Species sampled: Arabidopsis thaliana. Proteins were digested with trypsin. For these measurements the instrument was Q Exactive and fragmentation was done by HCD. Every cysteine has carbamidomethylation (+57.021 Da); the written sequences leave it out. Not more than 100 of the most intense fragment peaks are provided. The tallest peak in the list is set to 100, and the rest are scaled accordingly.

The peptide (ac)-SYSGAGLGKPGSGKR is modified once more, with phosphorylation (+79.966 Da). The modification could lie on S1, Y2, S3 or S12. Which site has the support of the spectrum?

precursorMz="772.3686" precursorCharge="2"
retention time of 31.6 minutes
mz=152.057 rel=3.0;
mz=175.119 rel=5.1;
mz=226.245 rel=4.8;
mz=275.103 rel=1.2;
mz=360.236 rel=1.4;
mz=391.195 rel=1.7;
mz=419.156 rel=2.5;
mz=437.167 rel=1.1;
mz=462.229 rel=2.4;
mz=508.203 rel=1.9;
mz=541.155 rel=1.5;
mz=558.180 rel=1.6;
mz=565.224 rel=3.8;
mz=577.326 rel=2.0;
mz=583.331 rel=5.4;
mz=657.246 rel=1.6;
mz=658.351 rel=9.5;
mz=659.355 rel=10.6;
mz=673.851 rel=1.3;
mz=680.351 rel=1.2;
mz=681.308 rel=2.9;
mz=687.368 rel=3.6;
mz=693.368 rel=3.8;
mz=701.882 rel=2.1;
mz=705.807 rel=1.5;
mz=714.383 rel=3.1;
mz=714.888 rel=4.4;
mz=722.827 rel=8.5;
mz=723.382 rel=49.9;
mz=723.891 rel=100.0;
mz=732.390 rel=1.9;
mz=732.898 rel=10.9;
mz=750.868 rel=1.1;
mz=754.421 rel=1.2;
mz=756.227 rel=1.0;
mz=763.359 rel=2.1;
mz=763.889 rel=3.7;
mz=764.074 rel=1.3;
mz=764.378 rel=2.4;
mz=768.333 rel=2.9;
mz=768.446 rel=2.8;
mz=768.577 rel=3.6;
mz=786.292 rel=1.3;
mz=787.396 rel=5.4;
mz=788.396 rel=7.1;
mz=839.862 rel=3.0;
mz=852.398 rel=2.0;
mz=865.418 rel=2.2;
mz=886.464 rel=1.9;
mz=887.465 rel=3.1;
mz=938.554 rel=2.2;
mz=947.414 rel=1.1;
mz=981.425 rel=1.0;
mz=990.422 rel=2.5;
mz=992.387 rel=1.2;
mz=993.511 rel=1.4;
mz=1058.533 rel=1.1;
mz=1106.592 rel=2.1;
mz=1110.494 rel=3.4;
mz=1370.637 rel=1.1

The location is S12: (ac)-SYSGAGLGKPGS(ph)GKR. On the basis of b5 at 508.203, b6 at 565.224 and y6 at 681.308, the site that fits is S12, not S3. b5 at 508.203, b6 at 565.224 and y6 at 681.308: consistent with S12, not with Y2. Putting the modification on S12 matches b5 at 508.203, b6 at 565.224 and y6 at 681.308; putting it on S1 does not.

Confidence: 99%
Peak assignments: y1 at 175.119, b2-H2O at 275.103, y3 at 360.236, b4-H2O at 419.156, b4 at 437.167, b5 at 508.203, b6 at 565.224, y13-H3PO4²⁺ at 577.326, y6-H3PO4 at 583.331, y6 at 681.308, precursor-H3PO4²⁺ at 723.382, precursor-H2O²⁺ at 763.359, y8-H3PO4 at 768.446, y10-H3PO4 at 938.554